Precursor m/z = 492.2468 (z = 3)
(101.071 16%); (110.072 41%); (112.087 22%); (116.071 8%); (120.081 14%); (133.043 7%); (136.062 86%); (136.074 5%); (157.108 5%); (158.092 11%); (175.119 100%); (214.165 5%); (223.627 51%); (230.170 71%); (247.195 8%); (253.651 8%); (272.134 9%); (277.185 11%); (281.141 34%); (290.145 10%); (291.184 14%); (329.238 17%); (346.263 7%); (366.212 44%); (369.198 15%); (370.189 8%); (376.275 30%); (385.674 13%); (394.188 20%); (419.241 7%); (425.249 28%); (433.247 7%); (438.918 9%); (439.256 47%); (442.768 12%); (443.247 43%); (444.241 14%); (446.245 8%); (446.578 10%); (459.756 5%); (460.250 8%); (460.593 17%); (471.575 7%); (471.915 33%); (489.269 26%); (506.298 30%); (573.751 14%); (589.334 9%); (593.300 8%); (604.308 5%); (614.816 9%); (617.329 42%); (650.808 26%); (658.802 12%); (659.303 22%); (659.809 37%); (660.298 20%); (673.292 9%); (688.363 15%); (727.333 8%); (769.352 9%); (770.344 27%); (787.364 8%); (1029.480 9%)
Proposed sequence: [TMT6plex]-VC[Carbamidomethyl]QAPEDRDR (0.99)
Formula: C56[13C]4H100N19[15N]O21S | Theoretical neutral mass: 1473.7197 Da | Backbone bonds with an ion: 8 of 9 | From protein: Dynamin-binding protein (Dnmbp, Q6TXD4) | Protein positions: 1499-1508 | Taxon: Mus musculus | Order not fixed by the main ion series: P5-E6
Peak identities:
ion	m/z
y(1)	175.119
intact tag	230.170
y(3)^2+	223.627
b(3)	617.329
y(4)^2+	281.141
y(6)-NH3	770.344
b(9)^2+	650.808
b(2)	489.269
imm R-NH3	112.087
y(6)^2+	394.188
b(1)	329.238
imm Q	101.071
b(4)	688.363
y(9)^2+	573.751
y(6)-NH3^2+	385.674
y(1)-NH3	158.092
y(2)	290.145
y(2)-H2O	272.134
a(3)	589.334
b(7)	1029.480
y(5)-NH3	673.292
y(6)-H2O	769.352
y(6)	787.364
y(3)	446.245
b(8)^2+	593.300
imm C(cam)	133.043
y(1)-H2O	157.108

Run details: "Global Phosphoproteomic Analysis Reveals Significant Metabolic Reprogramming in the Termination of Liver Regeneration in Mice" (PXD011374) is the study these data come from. Biological source: Mus musculus. The study maps protein phosphorylation in mouse liver at day 5 after partial hepatectomy, the termination phase of liver regeneration. It compares this with control liver. Samples were TMT-labelled and pooled, fractionated by high-pH reverse-phase chromatography, and phosphopeptides were enriched before LC-MS/MS. The sample: material: liver; extract: phosphopeptides (IMAC enrichment). Cleavage enzyme: trypsin. The instrument in this experiment was Q Exactive Plus; ions were fragmented by HCD.